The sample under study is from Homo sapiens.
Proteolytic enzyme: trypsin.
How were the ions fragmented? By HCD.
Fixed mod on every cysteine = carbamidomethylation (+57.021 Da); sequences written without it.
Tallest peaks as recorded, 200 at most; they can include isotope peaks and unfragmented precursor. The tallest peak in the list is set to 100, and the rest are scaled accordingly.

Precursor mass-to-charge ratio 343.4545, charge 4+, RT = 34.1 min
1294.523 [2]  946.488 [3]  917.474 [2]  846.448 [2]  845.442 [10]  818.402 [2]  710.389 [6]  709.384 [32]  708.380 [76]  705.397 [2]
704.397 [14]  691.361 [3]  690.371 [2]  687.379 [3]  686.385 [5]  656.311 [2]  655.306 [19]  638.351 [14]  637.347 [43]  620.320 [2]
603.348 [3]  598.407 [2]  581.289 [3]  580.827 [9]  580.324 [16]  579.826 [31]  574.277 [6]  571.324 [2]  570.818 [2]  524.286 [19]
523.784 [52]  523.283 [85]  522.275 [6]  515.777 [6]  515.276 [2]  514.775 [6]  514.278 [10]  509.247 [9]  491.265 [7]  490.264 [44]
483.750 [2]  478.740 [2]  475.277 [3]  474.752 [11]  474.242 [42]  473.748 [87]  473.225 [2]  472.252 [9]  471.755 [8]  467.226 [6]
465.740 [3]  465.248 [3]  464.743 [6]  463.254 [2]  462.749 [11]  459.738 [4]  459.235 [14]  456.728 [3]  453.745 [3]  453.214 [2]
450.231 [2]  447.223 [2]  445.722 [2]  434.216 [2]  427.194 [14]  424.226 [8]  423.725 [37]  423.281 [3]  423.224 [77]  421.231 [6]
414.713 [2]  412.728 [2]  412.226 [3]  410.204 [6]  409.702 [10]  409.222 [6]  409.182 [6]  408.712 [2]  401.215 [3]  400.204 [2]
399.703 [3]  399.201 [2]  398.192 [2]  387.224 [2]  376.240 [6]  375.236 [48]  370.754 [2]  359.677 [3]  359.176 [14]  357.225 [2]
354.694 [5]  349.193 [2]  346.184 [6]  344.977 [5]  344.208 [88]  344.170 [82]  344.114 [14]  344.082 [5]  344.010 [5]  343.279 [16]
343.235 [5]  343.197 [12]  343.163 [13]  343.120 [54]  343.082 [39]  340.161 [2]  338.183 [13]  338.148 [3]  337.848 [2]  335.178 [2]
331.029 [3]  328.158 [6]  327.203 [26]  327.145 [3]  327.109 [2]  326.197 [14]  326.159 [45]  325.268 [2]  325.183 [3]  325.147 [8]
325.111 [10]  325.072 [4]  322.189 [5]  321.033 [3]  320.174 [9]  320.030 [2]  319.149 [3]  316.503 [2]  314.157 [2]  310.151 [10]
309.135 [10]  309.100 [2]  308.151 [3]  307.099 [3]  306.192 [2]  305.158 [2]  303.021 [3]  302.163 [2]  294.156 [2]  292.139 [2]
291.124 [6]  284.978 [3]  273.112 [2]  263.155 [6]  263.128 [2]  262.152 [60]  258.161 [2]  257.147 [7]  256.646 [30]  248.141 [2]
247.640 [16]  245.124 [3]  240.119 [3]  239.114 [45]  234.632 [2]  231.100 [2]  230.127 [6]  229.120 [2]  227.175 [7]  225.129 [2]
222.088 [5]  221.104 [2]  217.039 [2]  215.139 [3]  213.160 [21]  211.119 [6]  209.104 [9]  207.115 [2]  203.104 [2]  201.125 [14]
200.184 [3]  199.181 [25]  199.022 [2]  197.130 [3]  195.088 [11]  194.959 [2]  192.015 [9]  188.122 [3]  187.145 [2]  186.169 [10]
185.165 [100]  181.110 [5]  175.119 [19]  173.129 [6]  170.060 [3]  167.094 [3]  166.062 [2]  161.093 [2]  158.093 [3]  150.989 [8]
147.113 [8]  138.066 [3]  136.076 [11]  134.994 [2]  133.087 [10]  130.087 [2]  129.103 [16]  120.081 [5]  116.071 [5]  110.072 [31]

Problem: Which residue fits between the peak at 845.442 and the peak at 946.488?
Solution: For a gap of 101.046, the match is threonine (T), with residue mass 101.048.

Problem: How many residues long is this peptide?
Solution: 12 amino acid residues.

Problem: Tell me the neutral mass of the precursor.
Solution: 1369.789 Da, where the mass equals 4 times (m/z − 1.00728).

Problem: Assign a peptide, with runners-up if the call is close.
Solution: VIIVTHAYGNRK (99%)

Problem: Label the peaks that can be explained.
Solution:
m/z 147.11: y_1
m/z 637.35: y_5
m/z 708.38: y_6
m/z 354.69: y_6^2
m/z 845.44: y_7
m/z 423.22: y_7^2
m/z 946.49: y_8
m/z 473.75: y_8^2
m/z 523.28: y_9^2
m/z 349.19: y_9^3
m/z 579.83: y_10^2
m/z 213.16: b_2
m/z 129.10: y_1-18
m/z 130.09: y_1-17
m/z 620.32: y_5-17
m/z 691.36: y_6-17
m/z 346.18: y_6-17^2
m/z 414.71: y_7-17^2
m/z 464.74: y_8-18^2
m/z 514.28: y_9-18^2
m/z 570.82: y_10-18^2
m/z 185.17: a_2
m/z 173.13: internal VT-28
m/z 181.11: internal HA-28
m/z 199.18: internal II-28
m/z 201.13: internal VT
m/z 209.10: internal HA
m/z 211.12: internal TH-28
m/z 221.10: internal TH-18
m/z 227.18: internal II
m/z 239.11: internal TH
m/z 292.14: internal THA-18
m/z 310.15: internal THA
m/z 320.17: internal VTH-18
m/z 338.18: internal VTH
m/z 409.22: internal VTHA
m/z 110.07: immonium H
m/z 136.08: immonium Y
m/z 186.17: a_2 iso1
m/z 200.18: internal II-28 iso1
m/z 240.12: internal TH iso1
m/z 423.73: y_7^2 iso1
m/z 424.23: y_7^2 iso2
m/z 465.25: y_8-18^2 iso1
m/z 514.78: y_9-18^2 iso1
m/z 515.28: y_9-18^2 iso2
m/z 523.78: y_9^2 iso1
m/z 524.29: y_9^2 iso2
m/z 571.32: y_10-18^2 iso1
m/z 580.32: y_10^2 iso1
m/z 580.83: y_10^2 iso2
m/z 638.35: y_5 iso1
m/z 709.38: y_6 iso1
m/z 710.39: y_6 iso2
m/z 846.45: y_7 iso1

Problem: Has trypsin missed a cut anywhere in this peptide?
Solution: Number missed: 1, directly after R11.

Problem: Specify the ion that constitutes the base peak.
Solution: The peak at m/z 185.165 is a_2: the first 2 residues (VI), charge 1+, minus CO.